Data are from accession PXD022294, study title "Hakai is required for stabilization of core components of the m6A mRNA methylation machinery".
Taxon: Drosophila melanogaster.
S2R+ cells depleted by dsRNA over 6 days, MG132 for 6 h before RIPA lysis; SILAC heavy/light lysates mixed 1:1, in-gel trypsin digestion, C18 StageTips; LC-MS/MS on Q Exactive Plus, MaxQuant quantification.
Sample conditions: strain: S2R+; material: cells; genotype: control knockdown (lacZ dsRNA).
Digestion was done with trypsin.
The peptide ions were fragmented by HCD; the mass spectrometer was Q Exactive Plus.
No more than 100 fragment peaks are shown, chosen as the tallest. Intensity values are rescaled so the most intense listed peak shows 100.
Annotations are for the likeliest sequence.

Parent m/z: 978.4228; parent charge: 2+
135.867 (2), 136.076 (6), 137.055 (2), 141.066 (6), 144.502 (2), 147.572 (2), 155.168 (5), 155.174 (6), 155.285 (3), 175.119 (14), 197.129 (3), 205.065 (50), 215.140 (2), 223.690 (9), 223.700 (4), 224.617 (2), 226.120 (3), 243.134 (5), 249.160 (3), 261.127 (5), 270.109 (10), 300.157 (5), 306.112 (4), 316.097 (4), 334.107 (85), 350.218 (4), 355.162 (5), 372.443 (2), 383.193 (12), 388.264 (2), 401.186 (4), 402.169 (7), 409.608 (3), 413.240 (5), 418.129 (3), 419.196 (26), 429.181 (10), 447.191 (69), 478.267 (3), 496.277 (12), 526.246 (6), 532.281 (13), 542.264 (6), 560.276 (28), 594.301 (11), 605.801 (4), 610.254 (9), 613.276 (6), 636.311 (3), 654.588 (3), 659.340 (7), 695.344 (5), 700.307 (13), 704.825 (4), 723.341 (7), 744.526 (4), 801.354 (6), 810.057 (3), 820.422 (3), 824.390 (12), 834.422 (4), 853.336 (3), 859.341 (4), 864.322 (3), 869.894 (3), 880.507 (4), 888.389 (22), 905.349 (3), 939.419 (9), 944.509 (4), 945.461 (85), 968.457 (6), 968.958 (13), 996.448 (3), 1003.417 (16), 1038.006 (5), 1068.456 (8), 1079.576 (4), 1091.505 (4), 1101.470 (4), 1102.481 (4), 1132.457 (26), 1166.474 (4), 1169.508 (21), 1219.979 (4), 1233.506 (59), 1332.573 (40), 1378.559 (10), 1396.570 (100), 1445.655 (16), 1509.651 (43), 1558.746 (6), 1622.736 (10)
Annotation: 175.119 y1, 526.246 y4, 613.276 y5, 700.307 y6, 801.354 y7, 888.389 y8, 1003.417 y9, 1132.457 y10, 1233.506 y11, 1396.570 y12, 1509.651 y13, 1622.736 y14, 205.065 b2, 334.107 b3, 447.191 b4, 560.276 b5, 723.341 b6, 824.390 b7, 1068.456 b9, 636.311 y6-CH4SO, 939.419 y9-CH4SO, 1169.508 y11-CH4SO, 1332.573 y12-CH4SO, 1378.559 y12-H2O, 1445.655 y13-CH4SO, 1558.746 y14-CH4SO, 141.066 b2-CH4SO, 270.109 b3-CH4SO, 316.097 b3-H2O, 383.193 b4-CH4SO, 429.181 b4-H2O, 496.277 b5-CH4SO, 542.264 b5-H2O, 659.340 b6-CH4SO, 306.112 a3, 419.196 a4, 532.281 a5, 695.344 a6, 215.140 int. EI-CO, 243.134 int. EI, 300.157 int. GEI, 413.240 int. GEII, 136.076 immonium Y
Best candidate: M[Oxidation]GEIIYTEDSTSSGM[Oxidation]FR
Reliability: 99%
Mods: oxidation on M1 and oxidation on M15; Calculated monoisotopic mass: 1954.8288 Da; Share of listed intensity explained: 74%; Backbone bonds with an ion: 13 of 16; Protein match: SD06626p (Chro, Q8T9D1); Protein's organism: Drosophila melanogaster